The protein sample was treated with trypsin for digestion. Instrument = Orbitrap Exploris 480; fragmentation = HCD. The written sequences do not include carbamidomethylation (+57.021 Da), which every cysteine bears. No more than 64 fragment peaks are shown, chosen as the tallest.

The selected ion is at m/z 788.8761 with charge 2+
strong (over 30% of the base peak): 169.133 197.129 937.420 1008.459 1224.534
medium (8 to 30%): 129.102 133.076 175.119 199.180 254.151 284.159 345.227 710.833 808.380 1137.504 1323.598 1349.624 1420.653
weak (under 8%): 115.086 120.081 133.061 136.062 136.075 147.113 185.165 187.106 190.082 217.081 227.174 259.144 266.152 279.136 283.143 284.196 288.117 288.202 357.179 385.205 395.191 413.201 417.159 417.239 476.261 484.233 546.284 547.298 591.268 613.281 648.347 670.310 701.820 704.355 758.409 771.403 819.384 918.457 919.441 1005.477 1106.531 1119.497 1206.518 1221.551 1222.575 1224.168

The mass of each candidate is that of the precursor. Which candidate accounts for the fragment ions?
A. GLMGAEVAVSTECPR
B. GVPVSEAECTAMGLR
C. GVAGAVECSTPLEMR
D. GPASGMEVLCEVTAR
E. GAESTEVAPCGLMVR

Option: B; peptide: GVPVSEAECTAMGLR. Matching b and y ions: 2 for A, 15 for B, 5 for C, 1 for D and 1 for E.

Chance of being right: 99%
Annotation: 175.119 y1+ | 288.202 y2+ | 345.227 y3+ | 476.261 y4+ | 547.298 y5+ | 648.347 y6+ | 808.380 y7+ | 937.420 y8+ | 1008.459 y9+ | 1137.504 y10+ | 1224.534 y11+ | 1323.598 y12+ | 1420.653 y13+ | 710.833 y13++ | 254.151 b3+ | 1119.497 y10-H2O+ | 1206.518 y11-H2O+ | 701.820 y13-H2O++ | 129.102 a2+ | 169.133 int. VP-CO | 187.106 int. VS | 197.129 int. VP | 217.081 int. SE | 266.152 int. PVS-H2O | 284.159 int. PVS | 288.117 int. SEA | 413.201 int. PVSE | 417.159 int. SEAE | 613.281 int. PVSEAE
Probably co-isolated: ILGADTSVDLEETGR (2+, m/z 788.40): 227.174 b2+ | 284.196 b3+ | 591.268 y5+ | 704.355 y6+ | 819.384 y7+ | 918.457 y8+ | 1005.477 y9+ | 1106.531 y10+ | 1221.551 y11+ | 1349.624 y13+